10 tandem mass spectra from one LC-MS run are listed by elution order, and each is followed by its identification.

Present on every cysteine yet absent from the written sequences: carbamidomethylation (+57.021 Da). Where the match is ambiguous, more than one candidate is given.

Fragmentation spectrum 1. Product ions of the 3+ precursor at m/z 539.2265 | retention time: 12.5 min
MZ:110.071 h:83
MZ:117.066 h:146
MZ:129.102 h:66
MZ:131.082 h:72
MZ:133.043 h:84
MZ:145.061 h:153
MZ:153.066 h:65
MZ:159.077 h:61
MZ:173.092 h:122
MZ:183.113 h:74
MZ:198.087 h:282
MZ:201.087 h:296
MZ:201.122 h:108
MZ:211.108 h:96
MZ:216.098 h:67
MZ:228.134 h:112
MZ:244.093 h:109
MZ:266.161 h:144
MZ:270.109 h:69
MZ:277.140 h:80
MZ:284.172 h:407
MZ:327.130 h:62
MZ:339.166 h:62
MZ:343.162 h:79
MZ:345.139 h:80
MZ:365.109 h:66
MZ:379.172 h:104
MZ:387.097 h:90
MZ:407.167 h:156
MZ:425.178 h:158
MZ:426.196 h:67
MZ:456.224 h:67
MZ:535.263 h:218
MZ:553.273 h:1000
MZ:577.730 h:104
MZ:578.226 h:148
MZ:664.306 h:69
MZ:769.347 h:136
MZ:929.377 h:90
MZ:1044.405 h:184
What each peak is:
mz,ion
284.172,y2
456.224,y4
553.273,y5
277.140,y5²⁺
769.347,y7
929.377,y8
1044.405,y9
145.061,b2
216.098,b3
345.139,b4
129.102,y1-H2O
266.161,y2-H2O
535.263,y5-H2O
664.306,y6-H2O
577.730,y10-H2O²⁺
578.226,y10-NH3²⁺
198.087,b3-H2O
327.130,b4-H2O
426.196,b5-H2O
117.066,a2
131.082,internal SA-CO
159.077,internal SA
173.092,internal AE-CO
201.087,internal AE
228.134,internal VQ
244.093,internal QD
270.109,internal PGD
343.162,internal VQD
407.167,internal PGDH
110.071,immonium H
133.043,immonium C(cam)
Leading candidate: GSAEVQDCSEPGDHK (0.99)
Modified residues: only the fixed ones
Residues whose order the peaks leave open: G1-S2, V5-Q6, S9-E10, G12-D13, H14-K15

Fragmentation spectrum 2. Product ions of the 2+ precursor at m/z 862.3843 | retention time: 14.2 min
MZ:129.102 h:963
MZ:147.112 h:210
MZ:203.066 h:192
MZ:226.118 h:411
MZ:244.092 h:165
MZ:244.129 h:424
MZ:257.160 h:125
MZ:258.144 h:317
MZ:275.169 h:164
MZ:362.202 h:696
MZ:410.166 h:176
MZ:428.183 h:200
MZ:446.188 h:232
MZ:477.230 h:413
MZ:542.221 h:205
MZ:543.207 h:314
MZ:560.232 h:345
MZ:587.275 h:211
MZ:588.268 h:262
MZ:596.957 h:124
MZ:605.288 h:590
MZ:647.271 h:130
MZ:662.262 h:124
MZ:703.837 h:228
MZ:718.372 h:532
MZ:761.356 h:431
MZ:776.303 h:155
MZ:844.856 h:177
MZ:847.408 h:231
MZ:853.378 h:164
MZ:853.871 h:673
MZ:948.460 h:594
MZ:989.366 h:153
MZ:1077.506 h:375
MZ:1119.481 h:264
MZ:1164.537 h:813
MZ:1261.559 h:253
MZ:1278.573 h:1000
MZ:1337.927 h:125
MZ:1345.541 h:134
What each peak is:
mz,ion
147.112,y1
275.169,y2
362.202,y3
477.230,y4
605.288,y5
718.372,y6
847.408,y7
948.460,y8
1077.506,y9
1164.537,y10
1278.573,y11
703.837,y12²⁺
761.356,y13²⁺
203.066,b2
446.188,b4
560.232,b5
647.271,b6
776.303,b7
1119.481,b10
129.102,y1-H2O
257.160,y2-H2O
258.144,y2-NH3
587.275,y5-H2O
588.268,y5-NH3
1261.559,y11-NH3
428.183,b4-H2O
542.221,b5-H2O
543.207,b5-NH3
989.366,b9-NH3
1345.541,b12-NH3
853.378,parent-H2O²⁺
853.871,parent-NH3²⁺
244.092,internal QD
244.129,internal DK
Leading candidate: SDDKNSETEIQDSQK (0.99)
Modified residues: none
Residues whose order the peaks leave open: S1-D2

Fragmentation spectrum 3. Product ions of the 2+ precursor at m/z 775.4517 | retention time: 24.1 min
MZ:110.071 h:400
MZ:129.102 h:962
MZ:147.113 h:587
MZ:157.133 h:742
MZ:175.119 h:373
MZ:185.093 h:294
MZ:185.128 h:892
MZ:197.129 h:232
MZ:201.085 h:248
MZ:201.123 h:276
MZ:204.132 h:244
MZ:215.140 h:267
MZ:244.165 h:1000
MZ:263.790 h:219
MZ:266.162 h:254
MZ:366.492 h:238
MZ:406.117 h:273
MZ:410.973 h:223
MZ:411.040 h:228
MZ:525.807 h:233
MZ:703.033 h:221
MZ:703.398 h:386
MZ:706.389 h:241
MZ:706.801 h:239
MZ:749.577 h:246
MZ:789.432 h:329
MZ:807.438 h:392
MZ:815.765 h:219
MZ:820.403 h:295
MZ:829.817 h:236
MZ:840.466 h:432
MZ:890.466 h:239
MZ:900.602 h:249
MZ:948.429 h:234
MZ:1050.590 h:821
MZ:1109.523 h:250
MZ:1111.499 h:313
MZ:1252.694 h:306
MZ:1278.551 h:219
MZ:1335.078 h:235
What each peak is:
mz,ion
147.113,y1
244.165,y2
703.398,y6
840.466,y7
1050.590,y9
525.807,y9²⁺
1252.694,y11
185.128,b2
129.102,y1-H2O
157.133,a2
197.129,internal IT-H2O
215.140,internal IT
266.162,internal HK
706.389,internal PLHKET
110.071,immonium H
Leading candidate: ALITTPLHKETTPK (0.99)
Modified residues: none
Residues whose order the peaks leave open: A1-L2, P6-L7, K9-T12

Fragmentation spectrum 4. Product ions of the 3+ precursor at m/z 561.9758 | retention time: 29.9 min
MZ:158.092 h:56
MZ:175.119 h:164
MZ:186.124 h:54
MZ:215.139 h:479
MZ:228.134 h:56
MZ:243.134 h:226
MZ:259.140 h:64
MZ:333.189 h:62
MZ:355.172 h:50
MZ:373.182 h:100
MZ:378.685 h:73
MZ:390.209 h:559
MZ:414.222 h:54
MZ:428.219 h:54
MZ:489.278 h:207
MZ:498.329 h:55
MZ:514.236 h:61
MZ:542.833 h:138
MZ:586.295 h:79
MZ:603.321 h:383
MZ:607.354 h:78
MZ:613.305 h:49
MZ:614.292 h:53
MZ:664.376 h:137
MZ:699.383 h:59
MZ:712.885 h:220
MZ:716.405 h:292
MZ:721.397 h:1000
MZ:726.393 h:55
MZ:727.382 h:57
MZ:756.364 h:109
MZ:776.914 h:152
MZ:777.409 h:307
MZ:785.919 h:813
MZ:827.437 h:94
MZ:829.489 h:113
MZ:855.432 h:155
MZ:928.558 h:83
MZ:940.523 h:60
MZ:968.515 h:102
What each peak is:
mz,ion
175.119,y1
333.189,y3
390.209,y4
489.278,y5
603.321,y6
716.405,y7
829.489,y8
928.558,y9
542.833,y10²⁺
607.354,y11²⁺
664.376,y12²⁺
721.397,y13²⁺
785.919,y14²⁺
243.134,b2
756.364,b6
378.685,b6²⁺
855.432,b7
428.219,b7²⁺
968.515,b8
158.092,y1-NH3
259.140,y2-NH3
373.182,y4-NH3
586.295,y6-NH3
699.383,y7-NH3
712.885,y13-NH3²⁺
776.914,y14-H2O²⁺
777.409,y14-NH3²⁺
215.139,a2
827.437,a7
940.523,a8
228.134,internal LN
514.236,internal NNER
Leading candidate: IENNERVILNVGGTR (0.99)
Modified residues: none
Residues whose order the peaks leave open: G13-T14

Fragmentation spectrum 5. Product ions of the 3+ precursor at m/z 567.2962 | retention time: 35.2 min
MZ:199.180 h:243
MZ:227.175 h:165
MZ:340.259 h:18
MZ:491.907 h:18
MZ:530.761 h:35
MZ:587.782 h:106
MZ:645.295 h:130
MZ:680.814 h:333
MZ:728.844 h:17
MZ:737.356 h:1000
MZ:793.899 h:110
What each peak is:
mz,ion
530.761,y9²⁺
587.782,y10²⁺
645.295,y11²⁺
680.814,y12²⁺
737.356,y13²⁺
491.907,y13³⁺
793.899,y14²⁺
227.175,b2
340.259,b3
728.844,y13-NH3²⁺
199.180,a2
Leading candidate: LLLADNPLRCGCAAR (0.90)
Modified residues: only the fixed ones
Residues whose order the peaks leave open: P7-R15

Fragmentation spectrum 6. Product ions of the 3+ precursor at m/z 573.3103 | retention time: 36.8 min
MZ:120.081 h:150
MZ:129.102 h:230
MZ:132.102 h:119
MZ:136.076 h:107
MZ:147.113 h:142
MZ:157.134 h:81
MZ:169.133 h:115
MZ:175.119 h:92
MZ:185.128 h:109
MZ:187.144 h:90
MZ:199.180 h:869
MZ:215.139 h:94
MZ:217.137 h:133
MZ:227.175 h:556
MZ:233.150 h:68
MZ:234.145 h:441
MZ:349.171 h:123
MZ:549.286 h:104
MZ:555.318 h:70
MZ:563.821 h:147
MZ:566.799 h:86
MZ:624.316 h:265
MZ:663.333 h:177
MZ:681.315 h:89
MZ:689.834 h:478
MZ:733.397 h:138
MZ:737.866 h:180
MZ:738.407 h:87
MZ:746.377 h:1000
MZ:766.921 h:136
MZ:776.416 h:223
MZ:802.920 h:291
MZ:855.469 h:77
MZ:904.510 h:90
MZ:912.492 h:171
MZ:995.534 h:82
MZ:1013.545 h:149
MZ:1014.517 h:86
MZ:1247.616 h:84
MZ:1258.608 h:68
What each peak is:
mz,ion
147.113,y1
234.145,y2
349.171,y3
549.286,y5
663.333,y6
776.416,y7
904.510,y8
566.799,y10²⁺
1247.616,y11
624.316,y11²⁺
689.834,y12²⁺
746.377,y13²⁺
802.920,y14²⁺
227.175,b2
129.102,y1-H2O
681.315,y12-NH3²⁺
737.866,y13-NH3²⁺
199.180,a2
Leading candidate: ILLMDNNKLNSLDSK (0.99)
Modified residues: none
Residues whose order the peaks leave open: S11-L12

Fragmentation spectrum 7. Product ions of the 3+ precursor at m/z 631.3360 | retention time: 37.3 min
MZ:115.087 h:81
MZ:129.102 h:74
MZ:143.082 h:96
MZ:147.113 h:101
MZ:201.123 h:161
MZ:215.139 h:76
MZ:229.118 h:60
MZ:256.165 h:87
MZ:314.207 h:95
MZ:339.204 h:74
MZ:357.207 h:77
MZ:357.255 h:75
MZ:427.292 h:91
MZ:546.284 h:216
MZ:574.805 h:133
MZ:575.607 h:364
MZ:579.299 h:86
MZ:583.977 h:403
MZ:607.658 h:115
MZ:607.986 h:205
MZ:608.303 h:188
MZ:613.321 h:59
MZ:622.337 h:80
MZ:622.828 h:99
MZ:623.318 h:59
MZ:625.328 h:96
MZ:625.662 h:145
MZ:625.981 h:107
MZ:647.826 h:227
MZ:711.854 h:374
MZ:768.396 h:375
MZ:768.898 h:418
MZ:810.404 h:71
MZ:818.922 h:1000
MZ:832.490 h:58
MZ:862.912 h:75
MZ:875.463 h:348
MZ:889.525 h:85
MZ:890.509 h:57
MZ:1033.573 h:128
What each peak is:
mz,ion
579.299,y8²⁺
647.826,y9²⁺
711.854,y10²⁺
768.396,y11²⁺
818.922,y12²⁺
546.284,y12³⁺
875.463,y13²⁺
583.977,y13³⁺
607.658,y14³⁺
143.082,b2
256.165,b3
810.404,y12-NH3²⁺
339.204,b4-H2O
115.087,a2
625.328,parent-H2O³⁺
625.662,parent-NH3³⁺
215.139,internal IT
768.898,y11²⁺+i
Leading candidate: AAITLQHYFRTWQTR (0.90)
Modified residues: none
Residues whose order the peaks leave open: Y8-R15

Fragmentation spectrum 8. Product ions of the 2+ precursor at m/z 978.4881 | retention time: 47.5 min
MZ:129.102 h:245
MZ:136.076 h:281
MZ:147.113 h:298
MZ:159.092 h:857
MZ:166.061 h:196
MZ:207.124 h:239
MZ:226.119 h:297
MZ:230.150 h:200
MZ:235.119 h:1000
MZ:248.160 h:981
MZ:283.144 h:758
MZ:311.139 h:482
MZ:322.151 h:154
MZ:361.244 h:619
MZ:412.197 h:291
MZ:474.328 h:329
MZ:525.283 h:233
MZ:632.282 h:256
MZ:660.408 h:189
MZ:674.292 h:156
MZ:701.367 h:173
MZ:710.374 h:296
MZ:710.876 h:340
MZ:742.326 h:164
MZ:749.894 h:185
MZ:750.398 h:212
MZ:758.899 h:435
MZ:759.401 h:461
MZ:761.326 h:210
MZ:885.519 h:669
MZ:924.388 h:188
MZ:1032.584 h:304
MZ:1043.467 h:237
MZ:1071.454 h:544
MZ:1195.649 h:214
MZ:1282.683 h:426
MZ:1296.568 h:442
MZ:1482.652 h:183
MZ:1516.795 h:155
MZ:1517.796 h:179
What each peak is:
mz,ion
147.113,y1
248.160,y2
361.244,y3
474.328,y4
660.408,y5
885.519,y7
1032.584,y8
1195.649,y9
1282.683,y10
710.374,y11²⁺
1516.795,y12
758.899,y12²⁺
311.139,b2
674.292,b5
761.326,b6
924.388,b7
1071.454,b8
1296.568,b10
1482.652,b11
129.102,y1-H2O
230.150,y2-H2O
701.367,y11-H2O²⁺
749.894,y12-H2O²⁺
283.144,a2
1043.467,a8
207.124,internal PH-CO
226.119,internal PQ
235.119,internal PH
322.151,internal PHS
412.197,internal PQW
525.283,internal PQWI
632.282,internal PHSYF
136.076,immonium Y
159.092,immonium W
710.876,y11²⁺+i
750.398,y12-H2O²⁺+i
759.401,y12²⁺+i
1517.796,y12+i
Leading candidate: YFEPHSYFPQWIITK (0.99)
Modified residues: none
Residues whose order the peaks leave open: Y1-F2, P9-Q10

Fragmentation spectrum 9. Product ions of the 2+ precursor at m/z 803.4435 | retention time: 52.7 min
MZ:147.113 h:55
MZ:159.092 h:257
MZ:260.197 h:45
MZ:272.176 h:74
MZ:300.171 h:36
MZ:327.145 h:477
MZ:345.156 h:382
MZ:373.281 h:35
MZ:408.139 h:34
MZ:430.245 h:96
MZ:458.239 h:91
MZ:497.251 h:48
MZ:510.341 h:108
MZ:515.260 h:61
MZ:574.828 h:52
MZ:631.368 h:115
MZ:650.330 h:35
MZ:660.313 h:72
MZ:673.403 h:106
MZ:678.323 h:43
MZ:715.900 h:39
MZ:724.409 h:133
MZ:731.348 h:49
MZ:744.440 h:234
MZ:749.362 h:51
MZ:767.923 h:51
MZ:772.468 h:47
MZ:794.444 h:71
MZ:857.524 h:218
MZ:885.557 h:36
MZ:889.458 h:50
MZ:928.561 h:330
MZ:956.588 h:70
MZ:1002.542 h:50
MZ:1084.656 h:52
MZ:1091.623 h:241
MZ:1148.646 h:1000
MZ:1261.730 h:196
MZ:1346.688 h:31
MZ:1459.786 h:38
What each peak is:
mz,ion
147.113,y1
260.197,y2
373.281,y3
510.341,y4
673.403,y5
744.440,y6
857.524,y7
928.561,y8
1091.623,y9
1148.646,y10
574.828,y10²⁺
1261.730,y11
631.368,y11²⁺
724.409,y12²⁺
767.923,y13²⁺
345.156,b3
458.239,b4
515.260,b5
678.323,b6
749.362,b7
1346.688,b12
1459.786,b13
715.900,y12-NH3²⁺
327.145,b3-H2O
497.251,b5-H2O
660.313,b6-H2O
731.348,b7-H2O
430.245,a4
650.330,a6
794.444,parent-H2O²⁺
272.176,internal WI-CO
300.171,internal WI
159.092,immonium W
Leading candidate: ASWIGYAIAYHLLK (0.99)
Modified residues: none
Residues whose order the peaks leave open: none

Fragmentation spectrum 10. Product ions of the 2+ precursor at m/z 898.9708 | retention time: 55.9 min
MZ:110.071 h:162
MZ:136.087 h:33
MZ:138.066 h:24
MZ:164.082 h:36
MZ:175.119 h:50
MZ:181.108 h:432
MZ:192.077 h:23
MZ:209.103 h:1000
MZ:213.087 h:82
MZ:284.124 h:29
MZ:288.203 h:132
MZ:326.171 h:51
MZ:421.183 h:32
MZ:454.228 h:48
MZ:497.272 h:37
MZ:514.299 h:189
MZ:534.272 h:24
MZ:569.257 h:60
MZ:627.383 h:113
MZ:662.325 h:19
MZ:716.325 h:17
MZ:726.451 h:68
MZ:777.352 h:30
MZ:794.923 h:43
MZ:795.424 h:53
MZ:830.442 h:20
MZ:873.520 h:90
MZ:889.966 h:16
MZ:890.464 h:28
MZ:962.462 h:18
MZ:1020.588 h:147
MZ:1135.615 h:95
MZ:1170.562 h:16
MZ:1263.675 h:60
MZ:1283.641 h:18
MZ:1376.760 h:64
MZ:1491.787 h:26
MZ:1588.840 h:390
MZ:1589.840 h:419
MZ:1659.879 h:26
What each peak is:
mz,ion
175.119,y1
288.203,y2
514.299,y4
627.383,y5
726.451,y6
873.520,y7
1020.588,y8
1135.615,y9
1263.675,y10
1376.760,y11
1491.787,y12
1588.840,y13
794.923,y13²⁺
1659.879,y14
830.442,y14²⁺
209.103,b2
421.183,b4
534.272,b5
662.325,b6
777.352,b7
1170.562,b10
1283.641,b11
497.272,y4-NH3
181.108,a2
889.966,parent-H2O²⁺
890.464,parent-NH3²⁺
213.087,internal PD
284.124,internal APD
326.171,internal PDL
454.228,internal PDLQ
569.257,internal PDLQD
716.325,internal PDLQDF
110.071,immonium H
795.424,y13²⁺+i
1589.840,y13+i
Leading candidate: HAPDLQDFFVLPELR (0.99)
Modified residues: none
Residues whose order the peaks leave open: P12-E13

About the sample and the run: Conditions of this sample: run type: standard. The method of fragmentation was HCD. Source: synthetic peptides.